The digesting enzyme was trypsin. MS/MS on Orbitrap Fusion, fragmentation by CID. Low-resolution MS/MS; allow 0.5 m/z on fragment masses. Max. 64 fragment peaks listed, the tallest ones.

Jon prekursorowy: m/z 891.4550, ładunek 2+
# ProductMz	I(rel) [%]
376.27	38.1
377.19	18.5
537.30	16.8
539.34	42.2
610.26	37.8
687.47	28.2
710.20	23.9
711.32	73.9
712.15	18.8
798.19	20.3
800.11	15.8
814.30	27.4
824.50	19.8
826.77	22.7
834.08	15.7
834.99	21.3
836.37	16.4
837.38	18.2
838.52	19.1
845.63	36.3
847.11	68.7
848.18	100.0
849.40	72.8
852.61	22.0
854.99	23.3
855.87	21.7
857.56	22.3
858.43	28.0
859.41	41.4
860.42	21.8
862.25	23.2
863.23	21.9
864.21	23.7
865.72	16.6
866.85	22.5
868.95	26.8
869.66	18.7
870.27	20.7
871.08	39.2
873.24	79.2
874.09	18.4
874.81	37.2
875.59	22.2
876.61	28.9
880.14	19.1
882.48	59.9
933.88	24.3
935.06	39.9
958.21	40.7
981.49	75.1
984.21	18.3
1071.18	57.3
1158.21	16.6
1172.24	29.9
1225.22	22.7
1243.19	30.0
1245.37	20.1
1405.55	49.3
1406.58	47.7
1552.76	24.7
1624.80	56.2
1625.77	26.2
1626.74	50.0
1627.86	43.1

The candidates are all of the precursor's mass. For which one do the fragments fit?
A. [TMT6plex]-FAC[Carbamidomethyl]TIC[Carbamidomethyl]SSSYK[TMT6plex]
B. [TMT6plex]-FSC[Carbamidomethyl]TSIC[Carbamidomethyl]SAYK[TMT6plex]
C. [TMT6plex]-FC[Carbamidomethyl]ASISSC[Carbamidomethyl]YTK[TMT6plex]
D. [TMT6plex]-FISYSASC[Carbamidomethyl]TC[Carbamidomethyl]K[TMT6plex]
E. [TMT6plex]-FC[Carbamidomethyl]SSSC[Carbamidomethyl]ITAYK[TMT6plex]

Chosen: E ([TMT6plex]-FC[Carbamidomethyl]SSSC[Carbamidomethyl]ITAYK[TMT6plex]).

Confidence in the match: very high, 99%
Explained peaks:
y1	376.27
b2	537.30
y2	539.34
y3	610.26
y4 or b4	711.32
b5	798.19
y5	824.50
prec-H2O^2+	882.48
b6	958.21
y6	984.21
b7 or y7	1071.18
b8	1172.24
y9	1245.37
y10	1405.55